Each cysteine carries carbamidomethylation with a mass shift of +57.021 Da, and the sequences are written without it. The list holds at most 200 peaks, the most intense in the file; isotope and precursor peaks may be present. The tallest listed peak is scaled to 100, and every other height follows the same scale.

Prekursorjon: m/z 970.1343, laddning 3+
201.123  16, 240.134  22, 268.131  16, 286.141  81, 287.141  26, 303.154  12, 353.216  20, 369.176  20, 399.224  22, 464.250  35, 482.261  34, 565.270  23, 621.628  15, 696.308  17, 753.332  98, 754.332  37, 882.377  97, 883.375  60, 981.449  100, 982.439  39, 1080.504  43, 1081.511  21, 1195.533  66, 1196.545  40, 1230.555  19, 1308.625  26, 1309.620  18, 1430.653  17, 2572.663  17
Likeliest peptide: EGVITVEDGKSLENELDVVEGMQFDR, probability 90%
Formula: C123H198N32O47S | Error: +0.1 ppm | Matched intensity: 77% | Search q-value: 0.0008 | Taxon: Alcaligenes xylosoxydans | Observed mass: 2907.381 Da | Order not shown by the fragments: E1-V3, T5-E15, Q23-R26
Peak labels: internal-TV (201.123) | b3-H2O (268.131) | b3 (286.141) | b4 (399.224) | b5-H2O (482.261) | y4 (565.270) | y5 (696.308) | y6 (753.332) | y6 isotope (754.332) | y7 (882.377) | y7 isotope (883.375) | y8 (981.449) | y9 (1080.504) | y9 isotope (1081.511) | y10 (1195.533) | y10 isotope (1196.545) | y11 (1308.625) | y11 isotope (1309.620)

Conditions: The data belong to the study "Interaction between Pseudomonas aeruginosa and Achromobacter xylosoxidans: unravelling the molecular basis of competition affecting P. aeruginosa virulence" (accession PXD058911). Species in the dataset: Pseudomonas aeruginosa and Achromobacter xylosoxidans. Proteolysis was carried out with trypsin. Mass spectrometer: Q Exactive HF.